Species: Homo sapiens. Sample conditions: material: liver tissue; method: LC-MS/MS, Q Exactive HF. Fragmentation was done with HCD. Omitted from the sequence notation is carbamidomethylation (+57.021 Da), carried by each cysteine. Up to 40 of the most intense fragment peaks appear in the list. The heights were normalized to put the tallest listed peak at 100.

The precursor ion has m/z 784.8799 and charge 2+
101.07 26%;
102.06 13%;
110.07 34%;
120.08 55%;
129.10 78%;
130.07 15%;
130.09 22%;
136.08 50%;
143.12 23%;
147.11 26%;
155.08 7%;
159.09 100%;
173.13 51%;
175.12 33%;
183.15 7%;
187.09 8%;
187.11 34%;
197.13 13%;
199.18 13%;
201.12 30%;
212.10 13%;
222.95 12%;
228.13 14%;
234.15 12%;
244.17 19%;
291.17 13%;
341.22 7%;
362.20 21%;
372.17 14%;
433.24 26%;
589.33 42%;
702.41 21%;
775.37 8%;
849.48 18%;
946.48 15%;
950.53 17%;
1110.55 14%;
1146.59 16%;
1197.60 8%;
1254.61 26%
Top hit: AGWGSCTFIGVAAGSK
Certainty: very strong
PTMs: only the fixed ones
Molecular formula: C69H105N19O21S
Calculated monoisotopic mass: 1567.7453 Da
Intensity explained: 57%
Bonds covered: 12 of 15
Source protein: All-trans-retinol dehydrogenase [NAD(+)] ADH4 (ADH4, P08319)
Protein's organism: Homo sapiens
Neutral mass: 1567.745 Da
Peak labels: 147.11 y1+ | 234.15 y2+ | 291.17 y3+ | 362.20 y4+ | 433.24 y5+ | 589.33 y7+ | 702.41 y8+ | 849.48 y9+ | 950.53 y10+ | 1110.55 y11+ | 1197.60 y12+ | 1254.61 y13+ | 372.17 b4+ | 129.10 y1-H2O+ | 130.09 y1-NH3+ | 101.07 a2+ | 228.13 int. GVA | 120.08 Imm-F | 159.09 Imm-W